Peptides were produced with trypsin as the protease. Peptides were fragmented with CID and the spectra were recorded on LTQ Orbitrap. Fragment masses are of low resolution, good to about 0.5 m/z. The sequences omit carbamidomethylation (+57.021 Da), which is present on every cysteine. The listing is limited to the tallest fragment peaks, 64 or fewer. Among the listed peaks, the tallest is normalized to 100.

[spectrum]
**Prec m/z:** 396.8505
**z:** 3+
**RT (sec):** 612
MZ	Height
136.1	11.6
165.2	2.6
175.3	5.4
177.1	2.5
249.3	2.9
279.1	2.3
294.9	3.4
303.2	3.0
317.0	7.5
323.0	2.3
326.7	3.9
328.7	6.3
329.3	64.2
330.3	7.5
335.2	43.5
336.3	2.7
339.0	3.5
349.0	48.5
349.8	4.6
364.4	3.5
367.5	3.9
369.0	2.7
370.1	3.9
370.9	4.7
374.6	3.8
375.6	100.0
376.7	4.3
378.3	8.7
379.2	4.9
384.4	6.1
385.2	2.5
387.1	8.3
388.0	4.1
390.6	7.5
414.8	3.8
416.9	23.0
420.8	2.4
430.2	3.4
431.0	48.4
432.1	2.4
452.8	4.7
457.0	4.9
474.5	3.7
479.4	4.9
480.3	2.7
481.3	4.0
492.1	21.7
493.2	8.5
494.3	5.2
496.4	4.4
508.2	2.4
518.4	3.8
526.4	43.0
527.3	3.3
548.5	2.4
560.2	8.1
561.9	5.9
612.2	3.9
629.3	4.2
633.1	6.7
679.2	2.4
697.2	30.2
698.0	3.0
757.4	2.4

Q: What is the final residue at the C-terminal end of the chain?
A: That is arginine (R).

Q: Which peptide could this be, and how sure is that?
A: HFM(+15.99)QHYPGR, probability 0.99

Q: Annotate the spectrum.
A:
329.3 → y3
492.1 → y4
629.3 → y5
757.4 → y6
526.4 → y8^2
560.2 → b4
697.2 → b5
349.0 → b5^2
431.0 → b6^2
136.1 → imm. Y
493.2 → y4 isotope
698.0 → b5 isotope

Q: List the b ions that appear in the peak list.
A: b4, b5 and b6.

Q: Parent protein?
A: Ribosome biogenesis GTPase A (C8U37_10814, A0A2T5IKU9), residues 214 to 222.